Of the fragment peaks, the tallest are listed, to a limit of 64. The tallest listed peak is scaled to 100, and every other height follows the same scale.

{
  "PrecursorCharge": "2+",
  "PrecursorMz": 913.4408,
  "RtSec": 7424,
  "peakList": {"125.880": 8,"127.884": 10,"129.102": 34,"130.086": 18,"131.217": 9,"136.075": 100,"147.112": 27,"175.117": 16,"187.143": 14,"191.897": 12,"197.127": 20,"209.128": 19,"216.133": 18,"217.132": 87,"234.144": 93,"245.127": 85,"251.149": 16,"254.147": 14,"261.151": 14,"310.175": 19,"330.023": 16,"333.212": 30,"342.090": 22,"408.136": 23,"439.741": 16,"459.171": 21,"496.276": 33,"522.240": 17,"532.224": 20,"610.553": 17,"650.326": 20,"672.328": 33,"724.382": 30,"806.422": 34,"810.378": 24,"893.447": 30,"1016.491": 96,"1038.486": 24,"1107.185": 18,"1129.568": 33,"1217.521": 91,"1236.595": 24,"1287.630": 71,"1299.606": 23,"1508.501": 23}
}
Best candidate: FPFM(ox)GTIYEN(deam)LYVSK
Match confidence: 0.95
PTMs: oxidation on M4 and deamidation on N10
Elemental formula: C87H124N16O25S
Precursor mass error: +1.4 ppm
Share of listed intensity explained: 64%
Bonds covered: 10 of 14
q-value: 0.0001
Protein match: Uncharacterized protein (MEDL_47722, A0A8S3TN38)
Protein's organism: Mytilus edulis
Precursor neutral mass: 1824.867 Da
Fragment annotation:
* 147.112 = y1
* 234.144 = y2
* 333.212 = y3
* 496.276 = y4
* 724.382 = y6
* 1016.491 = y8
* 1129.568 = y9
* 1287.630 = y11
* 245.127 = b2
* 810.378 = b7
* 1217.521 = b10
* 129.102 = y1-H2O
* 130.086 = y1-NH3
* 216.133 = y2-H2O
* 1038.486 = b9-CH4SO
* 217.132 = a2
* 408.136 = int. YEN(deam)
* 136.075 = immonium Y

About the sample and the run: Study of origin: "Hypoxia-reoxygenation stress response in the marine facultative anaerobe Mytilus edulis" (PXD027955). The biological material was derived from Mytilus edulis. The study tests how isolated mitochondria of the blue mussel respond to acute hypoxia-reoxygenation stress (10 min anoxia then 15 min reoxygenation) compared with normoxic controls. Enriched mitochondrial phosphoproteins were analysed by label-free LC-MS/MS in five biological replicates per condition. Sample details: material: digestive gland mitochondria; extract: phosphoprotein enrichment; treatment: normoxic control. Enzyme: trypsin. Which instrument? Q Exactive.